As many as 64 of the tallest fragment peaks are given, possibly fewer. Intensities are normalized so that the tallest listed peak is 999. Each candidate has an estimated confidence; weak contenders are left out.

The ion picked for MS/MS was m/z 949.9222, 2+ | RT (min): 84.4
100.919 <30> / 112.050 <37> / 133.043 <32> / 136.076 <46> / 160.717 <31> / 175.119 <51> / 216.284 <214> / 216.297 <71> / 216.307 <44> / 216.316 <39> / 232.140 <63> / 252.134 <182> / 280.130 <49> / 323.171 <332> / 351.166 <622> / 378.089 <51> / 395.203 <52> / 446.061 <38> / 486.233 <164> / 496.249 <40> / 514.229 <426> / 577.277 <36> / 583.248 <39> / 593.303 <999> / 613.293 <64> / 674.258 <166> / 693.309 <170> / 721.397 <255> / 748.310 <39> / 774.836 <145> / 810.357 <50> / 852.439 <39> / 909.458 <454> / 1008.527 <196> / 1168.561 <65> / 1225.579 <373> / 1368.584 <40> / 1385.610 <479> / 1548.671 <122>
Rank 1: (-17.03)-QPAAYC(+57.02)GC(+57.02)VGMKPTYGR, probability 0.99
Modified residues: cyclisation to pyroglutamate on the N-terminus, carbamidomethylation on C6 and carbamidomethylation on C8
Formula: C81H123N23O24S3
Theoretical neutral mass: 1897.8273 Da
Precursor error: +1.3 ppm
Backbone bonds with an ion: 14 of 16
Precursor neutral mass: 1897.830 Da
Matched peaks: 133.043 -> Imm-C(cam) | 136.076 -> Imm-Y | 175.119 -> y1 | 232.140 -> y2 | 252.134 -> a3 | 280.130 -> b3 | 323.171 -> a4 | 351.166 -> b4 | 378.089 -> int. C(+57.02)GC(+57.02) | 395.203 -> y3 | 486.233 -> a5 | 496.249 -> y4 | 514.229 -> b5 | 593.303 -> y5 | 613.293 -> y11^2 | 674.258 -> b6 | 693.309 -> y12^2 | 721.397 -> y6 | 774.836 -> y13^2 | 810.357 -> y14^2 | 852.439 -> y7 | 909.458 -> y8 | 1008.527 -> y9 | 1168.561 -> y10 | 1225.579 -> y11 | 1368.584 -> y12-17 | 1385.610 -> y12 | 1548.671 -> y13

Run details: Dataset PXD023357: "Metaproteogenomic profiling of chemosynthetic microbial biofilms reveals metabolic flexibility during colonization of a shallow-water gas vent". The sample: organism: microbial mat metagenome (Epsilon- and Gammaproteobacteria); material: filamentous microbial biofilm; setting: shallow-water marine gas vent, about 3 m depth; extract: total protein, Laemmli buffer and urea, in-gel trypsin digest; method: label-free nanoLC-MS/MS, C18, Q Exactive HF, data-dependent acquisition. The digesting enzyme was trypsin.